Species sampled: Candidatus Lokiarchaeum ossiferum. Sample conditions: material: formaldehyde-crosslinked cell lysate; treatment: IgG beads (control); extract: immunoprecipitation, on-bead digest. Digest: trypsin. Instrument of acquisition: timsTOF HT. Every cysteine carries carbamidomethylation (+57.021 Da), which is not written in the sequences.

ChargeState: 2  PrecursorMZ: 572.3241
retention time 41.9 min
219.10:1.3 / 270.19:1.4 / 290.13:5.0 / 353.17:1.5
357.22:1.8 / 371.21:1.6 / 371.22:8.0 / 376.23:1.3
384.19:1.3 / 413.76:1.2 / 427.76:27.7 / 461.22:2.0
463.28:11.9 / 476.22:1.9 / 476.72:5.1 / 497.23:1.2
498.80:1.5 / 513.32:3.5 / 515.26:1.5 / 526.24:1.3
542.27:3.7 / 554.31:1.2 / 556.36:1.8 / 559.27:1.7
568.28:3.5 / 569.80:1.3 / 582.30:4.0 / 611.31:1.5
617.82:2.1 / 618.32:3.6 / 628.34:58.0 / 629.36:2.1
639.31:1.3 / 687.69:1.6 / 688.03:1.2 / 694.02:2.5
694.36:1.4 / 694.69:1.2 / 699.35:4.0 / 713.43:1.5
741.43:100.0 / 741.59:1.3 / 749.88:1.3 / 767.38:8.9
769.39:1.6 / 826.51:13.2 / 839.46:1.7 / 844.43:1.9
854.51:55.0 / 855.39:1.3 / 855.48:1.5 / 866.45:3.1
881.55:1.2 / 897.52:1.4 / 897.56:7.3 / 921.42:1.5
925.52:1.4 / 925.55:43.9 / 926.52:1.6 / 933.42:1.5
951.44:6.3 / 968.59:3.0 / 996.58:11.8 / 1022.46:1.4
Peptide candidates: {"RLTAADIIAAE": "very strong"}
Chemical formula: C49H86N14O17
Peak annotations:
- b7, 741.43
- b6, 628.34
- b8, 854.51
- b9, 925.55
- b8 2+, 427.76
- a8, 826.51
- b9 2+, 463.28
- b10, 996.58
- b7 2+, 371.22
- a9, 897.56
- y3, 290.13
- b5, 513.32
- a10, 968.59
- internal LTAA, 357.22
- b6-NH3, 611.31
- a7, 713.43
- b10 2+, 498.80
- b2, 270.19
- y2, 219.10